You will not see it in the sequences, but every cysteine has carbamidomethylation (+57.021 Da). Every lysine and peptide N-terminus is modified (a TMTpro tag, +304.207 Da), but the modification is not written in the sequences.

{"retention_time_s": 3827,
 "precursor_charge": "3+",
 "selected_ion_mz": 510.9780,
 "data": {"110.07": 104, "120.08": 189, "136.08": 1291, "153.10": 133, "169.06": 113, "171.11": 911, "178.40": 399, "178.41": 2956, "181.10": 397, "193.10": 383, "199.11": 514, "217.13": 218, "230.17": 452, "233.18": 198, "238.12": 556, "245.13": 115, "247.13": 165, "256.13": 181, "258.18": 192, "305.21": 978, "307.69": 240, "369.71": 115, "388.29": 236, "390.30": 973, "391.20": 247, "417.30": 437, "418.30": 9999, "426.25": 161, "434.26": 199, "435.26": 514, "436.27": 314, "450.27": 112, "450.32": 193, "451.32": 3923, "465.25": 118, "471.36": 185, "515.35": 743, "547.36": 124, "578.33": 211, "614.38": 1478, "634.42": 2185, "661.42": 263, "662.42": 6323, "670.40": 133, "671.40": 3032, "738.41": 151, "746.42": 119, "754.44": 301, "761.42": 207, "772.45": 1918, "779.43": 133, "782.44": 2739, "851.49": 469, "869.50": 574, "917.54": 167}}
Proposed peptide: LPFPTGYK
Confidence in the match: 99%
Precursor mass error: +1.2 ppm | Intensity explained: 77% | Taxon: Homo sapiens | Neutral mass: 1529.912 Da
Interpreted peaks: 418.30 b1; 662.42 b3; 451.32 y1; 671.40 y3; 634.42 a3; 772.45 y4; 614.38 y2; 136.08 imm(Y); 305.21 intact tag; 390.30 a1; 171.11 internal-PT-CO; 515.35 b2; 869.50 y5; 238.12 internal-PTG-H2O; 435.26 y5++; 199.11 internal-PT; 851.49 y5-H2O; 181.10 internal-PT-H2O; 754.44 y4-H2O; 307.69 y2++; 217.13 internal-PF-CO; 120.08 imm(F); 256.13 internal-PTG; 917.54 b6; 426.25 y5-H2O++; 245.13 internal-PF

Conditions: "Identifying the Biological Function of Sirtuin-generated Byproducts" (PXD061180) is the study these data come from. The biological source of the sample is Homo sapiens. Sample details: strain: HCT116; material: cell lysate; extract: soluble fraction after 48-58 °C heat gradient; multiplexed treatments: water control, O-acetyl-ADP-ribose, ADP-ribose, nicotinamide, NAD, AMP (1 mM each). Enzyme: trypsin. These are HCD spectra acquired on Orbitrap Fusion Lumos.